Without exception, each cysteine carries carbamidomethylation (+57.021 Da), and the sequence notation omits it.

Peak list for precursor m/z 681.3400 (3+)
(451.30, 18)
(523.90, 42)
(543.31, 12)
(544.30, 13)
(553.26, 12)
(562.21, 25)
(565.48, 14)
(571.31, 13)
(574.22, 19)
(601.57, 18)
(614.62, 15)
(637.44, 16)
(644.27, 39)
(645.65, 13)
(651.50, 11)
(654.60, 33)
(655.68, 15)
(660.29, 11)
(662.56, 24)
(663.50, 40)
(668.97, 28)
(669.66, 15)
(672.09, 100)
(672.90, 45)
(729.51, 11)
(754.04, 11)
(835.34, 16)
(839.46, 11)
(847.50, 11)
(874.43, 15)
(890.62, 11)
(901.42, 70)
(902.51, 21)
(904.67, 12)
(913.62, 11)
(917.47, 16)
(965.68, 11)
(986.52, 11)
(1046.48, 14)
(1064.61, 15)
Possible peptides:
1. GYQTTAFSATLPSDQDIVK (60%)
Ion assignments: y8 = 901.42, b13^2 = 663.50, b13-H2O^2 = 654.60, y8 M+1 = 902.51, y8^2 = 451.30, y12^2 = 637.44, b11^2 = 571.31, y16^2 = 847.50

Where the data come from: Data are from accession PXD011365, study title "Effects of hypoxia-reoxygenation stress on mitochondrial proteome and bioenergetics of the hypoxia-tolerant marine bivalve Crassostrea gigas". The analysed material came from Magallana gigas. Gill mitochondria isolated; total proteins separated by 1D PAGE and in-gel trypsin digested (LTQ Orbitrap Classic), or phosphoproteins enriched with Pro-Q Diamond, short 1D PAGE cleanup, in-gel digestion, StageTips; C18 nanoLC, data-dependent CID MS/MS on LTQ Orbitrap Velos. Conditions of this sample: material: gill mitochondria; extract: phosphoprotein-enriched mitochondrial proteins. Proteins were digested with trypsin. MS/MS fragmentation: CID. Expect fragment mass errors of up to 0.5 m/z.